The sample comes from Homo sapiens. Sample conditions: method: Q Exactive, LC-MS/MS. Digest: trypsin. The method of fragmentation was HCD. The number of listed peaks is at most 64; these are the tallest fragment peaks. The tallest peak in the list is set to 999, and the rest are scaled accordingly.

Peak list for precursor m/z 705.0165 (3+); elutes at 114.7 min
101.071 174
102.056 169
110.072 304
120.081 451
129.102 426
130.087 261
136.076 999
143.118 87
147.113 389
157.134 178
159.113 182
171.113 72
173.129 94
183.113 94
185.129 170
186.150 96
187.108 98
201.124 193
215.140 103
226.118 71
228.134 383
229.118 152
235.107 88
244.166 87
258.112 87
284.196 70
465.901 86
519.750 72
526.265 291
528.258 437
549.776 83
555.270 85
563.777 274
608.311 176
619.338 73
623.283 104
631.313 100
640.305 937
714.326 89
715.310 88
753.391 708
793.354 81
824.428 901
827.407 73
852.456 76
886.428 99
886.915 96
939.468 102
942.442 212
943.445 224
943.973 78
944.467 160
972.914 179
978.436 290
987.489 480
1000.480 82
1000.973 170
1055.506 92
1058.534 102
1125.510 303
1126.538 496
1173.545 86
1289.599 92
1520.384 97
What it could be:
  LNIARN(+0.98)EQDAYAINSYTR	moderate, 65%
  LNIARNEQ(+0.98)DAYAINSYTR	very weak, 30%
Protein: Acetyl-CoA acetyltransferase, mitochondrial (ACAT1, P24752); Position in protein: 204-221; Protein's organism: Homo sapiens
Ion assignments under the best match: 101.07: imm Q | 102.06: imm E | 136.08: imm Y | 157.13: int IA-CO | 185.13: int IA | 228.13: b2 | 235.11: int AY | 519.75: b9-NH3++ | 526.27: y4 | 528.26: b9++ | 555.27: b10-NH3++ | 563.78: b10++ | 623.28: y5-NH3 | 640.31: y5 | 753.39: y6 | 824.43: y7 | 886.92: y15++ | 943.45: y16++ | 987.49: y8 | 1000.48: y17++ | 1000.97: y17++ iso1 | 1055.51: b9 | 1058.53: y9 | 1126.54: b10 | 1173.55: y10 | 1289.60: b11